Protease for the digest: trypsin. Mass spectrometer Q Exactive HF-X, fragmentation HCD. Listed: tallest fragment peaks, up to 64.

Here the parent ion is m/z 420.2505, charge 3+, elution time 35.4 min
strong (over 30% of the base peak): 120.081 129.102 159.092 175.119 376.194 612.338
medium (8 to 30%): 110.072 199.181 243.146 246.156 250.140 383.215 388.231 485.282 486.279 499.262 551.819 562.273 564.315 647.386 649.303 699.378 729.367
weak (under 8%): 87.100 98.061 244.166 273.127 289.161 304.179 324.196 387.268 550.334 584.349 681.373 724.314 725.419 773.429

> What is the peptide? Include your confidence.
RGERIPYVLR (99%)

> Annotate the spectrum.
175.119 y1, 387.268 y3, 550.334 y4, 647.386 y5, 324.196 y5²⁺, 551.819 y9²⁺, 250.140 b4²⁺, 486.279 b8²⁺